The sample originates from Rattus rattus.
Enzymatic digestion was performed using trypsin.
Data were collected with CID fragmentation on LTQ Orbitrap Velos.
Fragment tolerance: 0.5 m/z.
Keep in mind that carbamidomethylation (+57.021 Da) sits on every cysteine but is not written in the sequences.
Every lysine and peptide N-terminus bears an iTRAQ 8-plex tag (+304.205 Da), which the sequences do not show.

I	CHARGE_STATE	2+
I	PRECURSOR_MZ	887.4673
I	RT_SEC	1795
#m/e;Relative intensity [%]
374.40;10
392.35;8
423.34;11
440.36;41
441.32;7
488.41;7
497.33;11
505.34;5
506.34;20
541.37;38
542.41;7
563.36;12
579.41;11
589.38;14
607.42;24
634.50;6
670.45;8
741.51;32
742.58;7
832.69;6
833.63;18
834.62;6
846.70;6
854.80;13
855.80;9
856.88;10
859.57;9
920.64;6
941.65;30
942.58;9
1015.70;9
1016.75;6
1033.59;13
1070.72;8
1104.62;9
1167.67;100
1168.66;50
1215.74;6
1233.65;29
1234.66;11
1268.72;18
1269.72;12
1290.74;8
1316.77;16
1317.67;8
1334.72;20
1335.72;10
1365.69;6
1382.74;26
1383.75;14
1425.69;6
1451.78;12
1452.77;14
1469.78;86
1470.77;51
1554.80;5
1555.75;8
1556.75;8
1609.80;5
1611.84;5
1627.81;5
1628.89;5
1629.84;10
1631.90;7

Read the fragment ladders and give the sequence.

The precursor has m/z 887.4673 and charge 2+, which gives a neutral mass of 1772.920 Da.

Start at 19.018 (water plus a proton) and follow the y series from the C-terminus:
y ion 440.36: +421.34 = a gap, not read here
y ion 541.37: +101.01 = T
y ion 670.45: +129.08 = E
y ion 741.51: +71.06 = A
y ion 941.65: +200.14 = a gap that may be A + E, or L/I + S, or T + V (this step gives no order)
y ion 1070.72: +129.07 = E
y ion 1167.67: +96.95 = P
y ion 1268.72: +101.05 = T
y ion 1382.74: +114.02 = N
Beyond the last y ion, up to the whole peptide (MH+): 391.19 = S with the terminal +304.21

The b ions, taken from the N-terminus, build up from a proton (1.007):
b1 392.35: +391.34 = S with the terminal +304.21
b2 506.34: +113.99 = N
b3 607.42: +101.08 = T
b5 833.63: +226.21 = a gap that may be E + P, or L/I + L/I (this step gives no order)
b6 920.64: +87.01 = S
b7 1033.59: +112.95 = L/I
b8 1104.62: +71.03 = A
b9 1233.65: +129.03 = E
b10 1334.72: +101.07 = T
From the final b ion to the whole peptide (MH+ minus water): 421.20 = a gap, not read here

From these steps alone: SNTPESLAET<gap 421.34>. Read L as L or I.

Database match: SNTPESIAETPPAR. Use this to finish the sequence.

- PPAR: calculated 421.244, observed 421.34
Peptide mass: 1772.921 Da (calculated).

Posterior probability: 99%
Annotated peaks: b1 = 392.35, y4-NH3 = 423.34, y4 = 440.36, y4 iso1 = 441.32, b2-H2O = 488.41, b2 = 506.34, y5 = 541.37, y5 iso1 = 542.41, a3 = 579.41, b3-H2O = 589.38, b3 = 607.42, y6 = 670.45, y7 = 741.51, y7 iso1 = 742.58, b5 = 833.63, b5 iso1 = 834.62, b6 = 920.64, y9 = 941.65, y9 iso1 = 942.58, b7 = 1033.59, y10 = 1070.72, b8 = 1104.62, y11 = 1167.67, y11 iso1 = 1168.66, b9-H2O = 1215.74, b9 = 1233.65, b9 iso1 = 1234.66, y12 = 1268.72, y12 iso1 = 1269.72, b10-H2O = 1316.77, b10 = 1334.72, b10 iso1 = 1335.72, y13-NH3 = 1365.69, y13 = 1382.74, y13 iso1 = 1383.75